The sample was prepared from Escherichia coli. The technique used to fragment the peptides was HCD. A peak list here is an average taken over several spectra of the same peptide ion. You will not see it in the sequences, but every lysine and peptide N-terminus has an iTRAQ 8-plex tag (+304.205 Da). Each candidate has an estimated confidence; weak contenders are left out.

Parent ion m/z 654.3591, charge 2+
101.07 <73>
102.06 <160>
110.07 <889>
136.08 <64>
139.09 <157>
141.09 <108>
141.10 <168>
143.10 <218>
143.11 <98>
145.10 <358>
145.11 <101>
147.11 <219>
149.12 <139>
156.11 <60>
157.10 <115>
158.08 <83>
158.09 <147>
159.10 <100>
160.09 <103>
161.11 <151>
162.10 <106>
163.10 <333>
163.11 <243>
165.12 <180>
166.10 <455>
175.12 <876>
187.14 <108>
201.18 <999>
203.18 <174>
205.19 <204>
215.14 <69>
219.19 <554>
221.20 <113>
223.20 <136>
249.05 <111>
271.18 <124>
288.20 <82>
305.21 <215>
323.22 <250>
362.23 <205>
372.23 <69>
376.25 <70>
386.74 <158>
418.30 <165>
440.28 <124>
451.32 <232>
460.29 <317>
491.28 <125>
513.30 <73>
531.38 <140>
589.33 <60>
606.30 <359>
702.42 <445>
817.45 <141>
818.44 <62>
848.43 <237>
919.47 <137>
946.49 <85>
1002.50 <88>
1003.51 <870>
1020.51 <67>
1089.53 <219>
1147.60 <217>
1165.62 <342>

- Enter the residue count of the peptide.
  9 residues in total.

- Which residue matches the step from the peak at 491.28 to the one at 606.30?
  It works out to 115.02, which fits aspartate (D) (residue mass 115.03).

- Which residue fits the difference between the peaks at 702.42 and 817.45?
  Peak-to-peak difference 115.03; matches aspartate (D), residue mass 115.03.

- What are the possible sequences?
  GEDLEATIR [99%]

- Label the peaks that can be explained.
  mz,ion
175.12,y1
288.20,y2
460.29,y4
589.33,y5
702.42,y6
817.45,y7
946.49,y8
362.23,b1
491.28,b2
606.30,b3
848.43,b5
919.47,b6
1020.51,b7
158.09,y1-NH3
271.18,y2-NH3
372.23,y3-NH3
1002.50,b7-H2O
102.06,imm E
305.21,intact tag
818.44,y7 isotope

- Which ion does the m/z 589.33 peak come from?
  m/z 589.33: y5, the last 5 residues (EATIR), charge 1+.